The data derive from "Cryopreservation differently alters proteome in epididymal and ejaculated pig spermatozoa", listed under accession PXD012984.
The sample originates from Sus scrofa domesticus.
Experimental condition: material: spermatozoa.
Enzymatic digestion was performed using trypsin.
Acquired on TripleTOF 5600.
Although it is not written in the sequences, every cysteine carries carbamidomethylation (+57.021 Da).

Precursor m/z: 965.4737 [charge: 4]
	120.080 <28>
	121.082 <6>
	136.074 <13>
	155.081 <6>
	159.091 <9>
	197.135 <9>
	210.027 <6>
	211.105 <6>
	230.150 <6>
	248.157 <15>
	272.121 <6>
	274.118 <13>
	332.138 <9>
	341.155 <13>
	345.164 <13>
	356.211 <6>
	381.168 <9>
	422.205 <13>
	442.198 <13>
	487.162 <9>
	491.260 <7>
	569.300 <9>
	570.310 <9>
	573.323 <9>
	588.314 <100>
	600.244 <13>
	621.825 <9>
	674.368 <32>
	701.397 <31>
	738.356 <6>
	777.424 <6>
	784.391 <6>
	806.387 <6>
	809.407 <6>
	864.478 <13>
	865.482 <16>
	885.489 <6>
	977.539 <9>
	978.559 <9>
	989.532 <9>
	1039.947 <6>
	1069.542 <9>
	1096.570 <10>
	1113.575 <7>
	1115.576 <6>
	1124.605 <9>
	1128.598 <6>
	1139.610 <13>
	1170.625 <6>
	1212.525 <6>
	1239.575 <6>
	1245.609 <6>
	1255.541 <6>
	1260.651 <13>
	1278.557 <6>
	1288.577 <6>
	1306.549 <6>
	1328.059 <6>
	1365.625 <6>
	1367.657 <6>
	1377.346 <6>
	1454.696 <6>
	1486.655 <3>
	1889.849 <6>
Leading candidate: TPHPQIPSGPTFYSTTFPVFDSGGDTFLYLPGWTK
Confidence: probable
Alternative assignments: none
Modified residues: none | Elemental formula: C184H256N40O52 | Error: +1.0 ppm | Cleavages seen: 11 of 34 | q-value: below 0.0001 | Order taken from the database: T1-I6, P7-T11, Y13-T15, T16-T26, G32-W33, T34-K35
Peak assignments:
m/z 588.314: y5
m/z 674.368: b6
m/z 701.397: y6
m/z 120.080: imm. F
m/z 248.157: y2
m/z 864.478: y7
m/z 136.074: imm. Y
m/z 1260.651: b12
m/z 1124.605: y9
m/z 159.091: imm. W
m/z 570.310: y5-H2O
m/z 621.825: b12-H2O++
m/z 977.539: y8
m/z 1113.575: b11
m/z 491.260: y4
m/z 121.082: imm. F 13C
m/z 155.081: GP internal
m/z 230.150: y2-H2O
m/z 806.387: b15++